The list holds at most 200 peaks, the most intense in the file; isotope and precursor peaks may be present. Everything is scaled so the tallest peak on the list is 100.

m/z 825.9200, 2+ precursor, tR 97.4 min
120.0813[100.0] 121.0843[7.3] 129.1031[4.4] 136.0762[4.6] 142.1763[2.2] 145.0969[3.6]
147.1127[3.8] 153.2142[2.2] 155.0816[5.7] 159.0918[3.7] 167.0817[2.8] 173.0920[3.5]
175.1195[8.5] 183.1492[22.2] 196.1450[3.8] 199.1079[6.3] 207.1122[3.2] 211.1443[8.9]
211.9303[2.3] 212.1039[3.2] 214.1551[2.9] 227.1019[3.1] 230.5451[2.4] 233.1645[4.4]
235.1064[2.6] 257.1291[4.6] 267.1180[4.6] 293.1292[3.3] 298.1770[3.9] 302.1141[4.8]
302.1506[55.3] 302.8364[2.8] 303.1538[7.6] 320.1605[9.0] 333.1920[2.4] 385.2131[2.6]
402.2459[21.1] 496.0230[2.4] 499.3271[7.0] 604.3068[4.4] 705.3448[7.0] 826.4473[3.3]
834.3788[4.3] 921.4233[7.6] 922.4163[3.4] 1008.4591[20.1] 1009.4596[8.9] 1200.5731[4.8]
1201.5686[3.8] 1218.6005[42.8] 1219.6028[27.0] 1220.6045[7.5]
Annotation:
120.0813 → Imm-F
121.0843 → Imm-F isotope
145.0969 → a2
155.0816 → b2-H2O
173.0920 → b2
175.1195 → y1
183.1492 → int LP-CO
211.1443 → int LP
298.1770 → int PIS
302.1506 → b3-H2O
303.1538 → b3-H2O isotope
320.1605 → b3
385.2131 → y3-NH3
402.2459 → y3
604.3068 → y5
705.3448 → y6
834.3788 → y7
921.4233 → y8
1008.4591 → y9
1009.4596 → y9 isotope
1200.5731 → y11-H2O
1201.5686 → y11-H2O isotope
1218.6005 → y11
1219.6028 → y11 isotope
1220.6045 → y11 2nd isotope
Possible sequences:
#1 ATFLPISSETSDINR | 99%
PTMs: none
Formula: C71H115N19O26
Cleavages seen: 10 of 14
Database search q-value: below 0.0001
From protein: Oligopeptide ABC transporter, oligopeptide-binding protein (oppA2, B4EXB1)
Organism: Proteus mirabilis

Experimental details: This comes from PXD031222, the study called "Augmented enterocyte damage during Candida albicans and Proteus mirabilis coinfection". The study covers Candida albicans and Proteus mirabilis HI4320. Sample conditions: strain: HI4320; medium: KBM cell culture medium; treatment: none (unconditioned medium); time: 5 h. Peptides were produced with trypsin as the protease. Instrument of acquisition: Q Exactive HF.